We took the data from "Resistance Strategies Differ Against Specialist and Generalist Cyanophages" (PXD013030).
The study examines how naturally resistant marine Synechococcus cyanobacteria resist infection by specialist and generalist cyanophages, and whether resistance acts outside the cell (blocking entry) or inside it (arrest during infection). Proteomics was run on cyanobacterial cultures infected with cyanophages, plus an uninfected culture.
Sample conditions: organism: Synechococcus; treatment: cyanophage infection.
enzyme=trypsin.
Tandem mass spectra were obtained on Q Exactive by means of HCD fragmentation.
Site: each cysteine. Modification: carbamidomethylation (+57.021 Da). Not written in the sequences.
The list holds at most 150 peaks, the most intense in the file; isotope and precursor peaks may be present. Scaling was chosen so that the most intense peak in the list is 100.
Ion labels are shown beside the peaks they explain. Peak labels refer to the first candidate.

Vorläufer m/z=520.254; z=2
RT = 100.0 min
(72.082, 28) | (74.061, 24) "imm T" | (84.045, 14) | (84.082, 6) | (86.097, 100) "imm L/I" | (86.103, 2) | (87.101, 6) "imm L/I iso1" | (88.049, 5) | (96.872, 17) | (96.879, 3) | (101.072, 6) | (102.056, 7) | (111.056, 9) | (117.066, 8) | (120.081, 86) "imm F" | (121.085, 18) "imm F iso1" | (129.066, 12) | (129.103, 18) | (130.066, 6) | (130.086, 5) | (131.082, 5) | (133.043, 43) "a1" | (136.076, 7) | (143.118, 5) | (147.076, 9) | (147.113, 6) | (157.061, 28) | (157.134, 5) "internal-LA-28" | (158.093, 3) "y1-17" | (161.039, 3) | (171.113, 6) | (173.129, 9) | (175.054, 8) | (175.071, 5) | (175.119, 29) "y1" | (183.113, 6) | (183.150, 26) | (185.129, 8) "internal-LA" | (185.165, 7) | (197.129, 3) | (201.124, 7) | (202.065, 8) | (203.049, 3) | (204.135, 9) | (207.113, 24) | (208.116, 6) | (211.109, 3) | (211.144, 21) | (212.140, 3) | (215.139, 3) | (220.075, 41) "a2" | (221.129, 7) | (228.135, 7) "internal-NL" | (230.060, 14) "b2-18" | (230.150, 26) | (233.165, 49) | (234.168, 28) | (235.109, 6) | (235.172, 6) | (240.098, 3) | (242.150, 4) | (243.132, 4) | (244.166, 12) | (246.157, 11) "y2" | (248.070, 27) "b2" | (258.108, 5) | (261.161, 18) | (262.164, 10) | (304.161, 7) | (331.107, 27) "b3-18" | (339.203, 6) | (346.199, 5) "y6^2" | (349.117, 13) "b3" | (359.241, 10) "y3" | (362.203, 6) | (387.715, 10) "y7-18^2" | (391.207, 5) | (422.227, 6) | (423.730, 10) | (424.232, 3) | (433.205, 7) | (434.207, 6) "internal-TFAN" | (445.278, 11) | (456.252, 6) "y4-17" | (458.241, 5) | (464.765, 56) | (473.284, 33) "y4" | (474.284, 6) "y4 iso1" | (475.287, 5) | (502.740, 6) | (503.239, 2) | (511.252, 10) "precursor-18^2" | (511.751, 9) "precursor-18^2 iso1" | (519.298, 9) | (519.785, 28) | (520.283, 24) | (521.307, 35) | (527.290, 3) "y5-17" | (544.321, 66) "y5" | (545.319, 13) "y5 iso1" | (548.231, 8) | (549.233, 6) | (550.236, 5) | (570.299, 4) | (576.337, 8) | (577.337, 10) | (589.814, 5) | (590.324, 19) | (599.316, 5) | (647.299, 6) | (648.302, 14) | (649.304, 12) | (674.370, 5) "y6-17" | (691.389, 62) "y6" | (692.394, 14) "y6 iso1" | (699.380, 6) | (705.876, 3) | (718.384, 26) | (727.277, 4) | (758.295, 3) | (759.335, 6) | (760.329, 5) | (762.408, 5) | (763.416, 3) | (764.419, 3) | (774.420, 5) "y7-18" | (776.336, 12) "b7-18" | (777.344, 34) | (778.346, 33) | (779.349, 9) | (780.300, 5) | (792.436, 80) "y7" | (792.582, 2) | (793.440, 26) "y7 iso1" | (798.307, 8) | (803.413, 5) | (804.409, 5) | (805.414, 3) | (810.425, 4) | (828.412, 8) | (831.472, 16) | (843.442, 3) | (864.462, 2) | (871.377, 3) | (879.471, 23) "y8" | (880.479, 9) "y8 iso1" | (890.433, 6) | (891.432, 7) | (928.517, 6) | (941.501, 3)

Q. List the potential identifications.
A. CSTFANLAR, probability 0.99

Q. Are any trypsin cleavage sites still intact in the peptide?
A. The peptide contains none.

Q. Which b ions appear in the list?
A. b2 and b3.